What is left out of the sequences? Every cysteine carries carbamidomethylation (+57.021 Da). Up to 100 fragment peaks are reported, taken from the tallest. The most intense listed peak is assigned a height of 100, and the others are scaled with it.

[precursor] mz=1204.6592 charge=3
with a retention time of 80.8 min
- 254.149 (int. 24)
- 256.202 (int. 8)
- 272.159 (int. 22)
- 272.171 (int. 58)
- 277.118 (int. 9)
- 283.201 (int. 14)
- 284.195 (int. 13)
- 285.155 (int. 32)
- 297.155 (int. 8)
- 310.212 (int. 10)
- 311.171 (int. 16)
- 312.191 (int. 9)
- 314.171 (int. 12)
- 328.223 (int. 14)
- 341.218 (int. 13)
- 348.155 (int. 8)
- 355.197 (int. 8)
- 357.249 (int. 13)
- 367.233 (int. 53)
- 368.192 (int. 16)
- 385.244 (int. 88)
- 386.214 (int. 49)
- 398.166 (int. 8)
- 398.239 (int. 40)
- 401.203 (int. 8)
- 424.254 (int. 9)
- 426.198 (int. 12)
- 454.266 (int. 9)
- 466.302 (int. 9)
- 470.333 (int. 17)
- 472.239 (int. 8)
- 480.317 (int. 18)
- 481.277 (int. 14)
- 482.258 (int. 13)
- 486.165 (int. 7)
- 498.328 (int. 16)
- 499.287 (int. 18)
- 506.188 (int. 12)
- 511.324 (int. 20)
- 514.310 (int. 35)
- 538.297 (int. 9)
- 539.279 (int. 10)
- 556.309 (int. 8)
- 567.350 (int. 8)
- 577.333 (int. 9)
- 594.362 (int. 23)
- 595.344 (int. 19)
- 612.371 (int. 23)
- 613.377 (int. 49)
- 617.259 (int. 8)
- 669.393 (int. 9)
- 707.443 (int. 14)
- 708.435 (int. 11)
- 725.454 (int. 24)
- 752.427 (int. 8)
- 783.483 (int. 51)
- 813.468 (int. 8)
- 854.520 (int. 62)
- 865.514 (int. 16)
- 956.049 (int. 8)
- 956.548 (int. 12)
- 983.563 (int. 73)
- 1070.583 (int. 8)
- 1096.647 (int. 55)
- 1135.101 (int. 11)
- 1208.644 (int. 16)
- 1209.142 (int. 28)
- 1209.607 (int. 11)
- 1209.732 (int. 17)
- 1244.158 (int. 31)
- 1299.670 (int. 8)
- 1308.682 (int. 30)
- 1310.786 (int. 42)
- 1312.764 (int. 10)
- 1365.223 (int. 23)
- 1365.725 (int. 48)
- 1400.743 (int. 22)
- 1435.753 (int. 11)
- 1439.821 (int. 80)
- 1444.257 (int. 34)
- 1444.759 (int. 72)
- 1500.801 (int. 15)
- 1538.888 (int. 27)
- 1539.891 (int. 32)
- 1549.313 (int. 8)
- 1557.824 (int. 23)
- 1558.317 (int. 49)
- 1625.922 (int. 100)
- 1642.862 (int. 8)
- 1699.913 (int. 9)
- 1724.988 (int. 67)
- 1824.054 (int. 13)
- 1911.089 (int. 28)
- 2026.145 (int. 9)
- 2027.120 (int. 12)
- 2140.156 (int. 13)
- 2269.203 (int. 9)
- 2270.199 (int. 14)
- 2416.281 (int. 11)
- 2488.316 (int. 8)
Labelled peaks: 254.149 (int(LSA-H2O)) | 272.159 (int(LSA)) | 272.171 (y2) | 277.118 (int(FE)) | 284.195 (int(IIG)) | 285.155 (int(GIN)) | 310.212 (b3-H2O) | 314.171 (int(ALE)) | 328.223 (b3) | 341.218 (int(INL)) | 348.155 (int(EAF)) | 357.249 (a4) | 367.233 (b4-H2O) | 385.244 (b4) | 386.214 (y3) | 398.239 (int(IGIN)) | 401.203 (int(SALE)) | 470.333 (a5) | 480.317 (b5-H2O) | 498.328 (b5) | 506.188 (int(FEND)) | 514.310 (y4) | 594.362 (b6-H2O) | 595.344 (b6-NH3) | 612.371 (b6) | 613.377 (y5) | 707.443 (b7-H2O) | 708.435 (b7-NH3) | 725.454 (b7) | 783.483 (y7) | 813.468 (y15++) | 854.520 (y8) | 865.514 (b9-H2O) | 956.049 (y18++) | 956.548 (y18++ isotope) | 983.563 (y9) | 1070.583 (y20++) | 1096.647 (y10) | 1135.101 (y21++) | 1208.644 (y22++) | 1209.142 (y22++ isotope) | 1209.732 (y11) | 1244.158 (y23++) | 1299.670 (y24-H2O++) | 1308.682 (y24++) | 1310.786 (y12) | 1365.223 (y25++) | 1365.725 (y25++ isotope) | 1400.743 (y26++) | 1435.753 (y27-NH3++) | 1439.821 (y13) | 1444.257 (y27++) | 1444.759 (y27++ isotope) | 1500.801 (y28++) | 1538.888 (y14) | 1539.891 (y14 isotope) | 1549.313 (y29-NH3++) | 1557.824 (y29++) | 1558.317 (y29++ isotope) | 1625.922 (y15) | 1642.862 (y31++) | 1724.988 (y16) | 1824.054 (y17) | 1911.089 (y18) | 2140.156 (y20) | 2269.203 (y21) | 2270.199 (y21 isotope) | 2416.281 (y22)
Assignment: TIIGINLSALEAFENDSVVSVETLIEAGIVKNPR
Estimated probability: 99%
Modified residues: none; Chemical formula: C160H267N41O53; Calculated mass: 3610.9458 Da; Error: +2.8 ppm; Explained intensity: 85%; Protein match: Large ribosomal subunit protein uL15 (rplO, C7GCY5); Location: 73-106; Protein's organism: Roseburia intestinalis

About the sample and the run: Species: Roseburia intestinalis L1-82. Recorded for this sample: strain: L1-82; genome: PRJNA30005; medium: YCFA with 0.5% glucose; time: mid-exponential phase. Protein digestion was performed with trypsin. Mass spectrometer Q Exactive, fragmentation HCD.